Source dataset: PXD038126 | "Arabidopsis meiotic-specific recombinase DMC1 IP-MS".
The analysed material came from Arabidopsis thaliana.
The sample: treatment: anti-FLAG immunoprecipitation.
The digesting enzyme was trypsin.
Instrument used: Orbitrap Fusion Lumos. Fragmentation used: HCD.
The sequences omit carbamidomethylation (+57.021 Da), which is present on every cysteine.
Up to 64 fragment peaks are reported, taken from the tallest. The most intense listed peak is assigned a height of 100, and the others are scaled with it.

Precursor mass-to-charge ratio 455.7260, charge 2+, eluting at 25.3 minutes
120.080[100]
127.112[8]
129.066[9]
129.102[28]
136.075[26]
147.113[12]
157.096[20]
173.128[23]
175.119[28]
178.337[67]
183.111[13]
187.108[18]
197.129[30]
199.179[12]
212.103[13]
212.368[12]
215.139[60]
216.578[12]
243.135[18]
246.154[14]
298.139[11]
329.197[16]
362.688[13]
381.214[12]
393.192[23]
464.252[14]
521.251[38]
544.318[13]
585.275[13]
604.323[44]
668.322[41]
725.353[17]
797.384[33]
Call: ELFQM(ox)AR [99%]
Modified residues: oxidation on M5; Elemental formula: C39H63N11O12S; Precursor mass error: -0.4 ppm; Share of listed intensity explained: 45%; Bonds covered: 5 of 6; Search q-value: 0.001; Residues the ladder does not order: E1-L2
Assignments:
m/z 175.119: y1
m/z 246.154: y2
m/z 393.192: y3
m/z 521.251: y4
m/z 668.322: y5
m/z 243.135: b2
m/z 604.323: y5-CH4SO
m/z 215.139: a2
m/z 120.080: F immonium